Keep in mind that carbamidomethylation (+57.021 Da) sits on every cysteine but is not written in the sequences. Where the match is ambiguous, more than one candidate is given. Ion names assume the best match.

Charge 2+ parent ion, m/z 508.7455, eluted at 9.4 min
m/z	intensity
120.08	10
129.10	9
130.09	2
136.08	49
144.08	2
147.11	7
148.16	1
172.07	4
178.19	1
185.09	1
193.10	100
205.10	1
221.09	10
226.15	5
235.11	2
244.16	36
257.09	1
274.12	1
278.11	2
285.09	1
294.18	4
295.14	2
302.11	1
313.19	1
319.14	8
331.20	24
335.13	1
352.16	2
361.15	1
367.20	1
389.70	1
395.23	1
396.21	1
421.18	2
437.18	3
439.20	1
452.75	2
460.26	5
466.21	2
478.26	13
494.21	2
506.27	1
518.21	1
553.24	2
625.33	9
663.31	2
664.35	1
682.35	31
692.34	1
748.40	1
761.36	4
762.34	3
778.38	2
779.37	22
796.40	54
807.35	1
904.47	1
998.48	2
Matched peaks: y1 +K = 147.11 | y2 +P = 244.16 | y3 +S = 331.20 | y4 +F = 478.26 | y5 +F = 625.33 | y6 +G = 682.35 | y7 +N = 796.40 | b2 +GY = 221.09 | b3 +N = 335.13 | y1-H2O = 129.10 | y1-NH3 = 130.09 | y2-H2O = 226.15 | y3-H2O = 313.19 | y4-H2O = 460.26 | y6-H2O = 664.35 | y7-H2O = 778.38 | y7-NH3 = 779.37 | y7-H2O²⁺ = 389.70 | a2 = 193.10 | int NG-CO = 144.08 | int NG = 172.07 | int SP = 185.09 | int GF = 205.10 | int FS = 235.11 | int YN = 278.11 | int FF = 295.14 | int NGF = 319.14 | int GFF = 352.16 | int GFFS = 439.20 | int NGFF = 466.21 | F immonium = 120.08 | Y immonium = 136.08
Proposed sequence: GYNGFFSPK (confident)
Modified residues: none | Calculated mass: 1015.4763 Da | Matched intensity: 90% | Cleavages seen: 7 of 8 | Stretches of unproven order: G1-Y2

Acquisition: Proteins were digested with trypsin. Analysis was carried out on Orbitrap Fusion Lumos.